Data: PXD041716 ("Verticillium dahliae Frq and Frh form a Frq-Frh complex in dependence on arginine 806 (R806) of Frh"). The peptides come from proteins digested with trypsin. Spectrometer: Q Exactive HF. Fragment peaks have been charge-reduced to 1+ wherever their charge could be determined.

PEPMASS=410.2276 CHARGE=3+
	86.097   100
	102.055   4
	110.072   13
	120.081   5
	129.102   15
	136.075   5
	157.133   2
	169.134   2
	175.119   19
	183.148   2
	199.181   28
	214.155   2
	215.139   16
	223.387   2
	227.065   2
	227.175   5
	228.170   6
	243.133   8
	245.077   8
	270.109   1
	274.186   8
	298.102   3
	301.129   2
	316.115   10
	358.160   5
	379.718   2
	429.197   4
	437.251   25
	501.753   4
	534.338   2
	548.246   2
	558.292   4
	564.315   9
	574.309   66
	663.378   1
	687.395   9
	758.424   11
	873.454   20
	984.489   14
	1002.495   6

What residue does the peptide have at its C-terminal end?
Arginine [R].

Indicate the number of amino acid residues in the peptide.
It has 10 residues.

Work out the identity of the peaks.
immonium L/I	86.097
immonium E	102.055
immonium H	110.072
immonium Y	136.075
y1	175.119
a2	199.181
int LE-CO	215.139
int ED-H2O	227.065
b2	227.175
int LE	243.133
int ED	245.077
y2	274.186
int EDA-H2O	298.102
int HY	301.129
int EDA	316.115
int LED	358.160
y6²⁺	379.718
int LEDA	429.197
y3	437.251
y8²⁺	501.753
y9²⁺	558.292
y4	574.309
y5	687.395
y6	758.424
y7	873.454
y8-H2O	984.489
y8	1002.495

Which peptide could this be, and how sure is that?
  ILEDAIHYVR | 99%

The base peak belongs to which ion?
The ion immonium L/I gives the peak at m/z 86.097; it corresponds to the immonium ion of leucine or isoleucine.